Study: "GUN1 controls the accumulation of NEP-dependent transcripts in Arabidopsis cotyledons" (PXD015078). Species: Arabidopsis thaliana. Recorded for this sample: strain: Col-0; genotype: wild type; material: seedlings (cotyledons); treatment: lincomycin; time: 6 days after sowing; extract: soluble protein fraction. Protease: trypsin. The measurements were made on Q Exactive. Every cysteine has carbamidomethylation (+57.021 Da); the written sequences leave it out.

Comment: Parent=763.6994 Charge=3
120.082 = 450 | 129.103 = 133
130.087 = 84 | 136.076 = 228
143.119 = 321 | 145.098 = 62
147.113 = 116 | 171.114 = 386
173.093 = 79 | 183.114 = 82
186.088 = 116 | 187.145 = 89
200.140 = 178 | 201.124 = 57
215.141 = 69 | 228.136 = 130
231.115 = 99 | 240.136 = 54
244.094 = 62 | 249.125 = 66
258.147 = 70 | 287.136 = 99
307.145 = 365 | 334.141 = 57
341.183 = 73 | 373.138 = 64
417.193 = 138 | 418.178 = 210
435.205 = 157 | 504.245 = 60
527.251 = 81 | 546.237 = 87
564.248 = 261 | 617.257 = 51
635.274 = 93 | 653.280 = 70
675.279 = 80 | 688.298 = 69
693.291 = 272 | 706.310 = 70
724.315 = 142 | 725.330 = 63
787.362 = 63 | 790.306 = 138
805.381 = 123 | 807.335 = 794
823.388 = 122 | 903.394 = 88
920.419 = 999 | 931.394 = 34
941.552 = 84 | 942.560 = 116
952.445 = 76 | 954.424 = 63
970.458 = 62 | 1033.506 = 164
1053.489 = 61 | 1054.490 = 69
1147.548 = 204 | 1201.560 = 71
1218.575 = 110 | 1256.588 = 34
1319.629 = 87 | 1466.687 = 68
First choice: VASTYSDVFTANILNEEQCK (prob. 99%)
Calculated mass: 2288.0631 Da
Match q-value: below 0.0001
Neutral mass: 2288.076 Da
Fragment matches:
120.08,immonium F
129.10,y(1)-18
130.09,y(1)-17
136.08,immonium Y
143.12,a(2)
145.10,int(TA-28)
147.11,y(1)
171.11,b(2)
173.09,int(TA)
186.09,int(AN)
200.14,int(NI-28)
228.14,int(NI)
231.12,int(FT-18)
240.14,b(3)-18
244.09,int(NE)
249.13,int(FT)
258.15,b(3)
287.14,int(TAN)
307.15,y(2)
341.18,b(4)-18
373.14,int(NEE)
417.19,y(3)-18
418.18,y(3)-17
435.21,y(3)
504.25,b(5)-18
546.24,y(4)-18
564.25,y(4)
675.28,y(5)-18
693.29,y(5)
706.31,b(7)-18
724.32,b(7)
790.31,y(6)-17
805.38,b(8)-18
807.34,y(6)
823.39,b(8)
903.39,y(7)-17
920.42,y(7)
952.45,b(9)-18
970.46,b(9)
1033.51,y(8)
1053.49,b(10)-18
1054.49,b(10)-18 M+1
1147.55,y(9)
1201.56,y(10)-17
1218.58,y(10)
1256.59,b(12)
1319.63,y(11)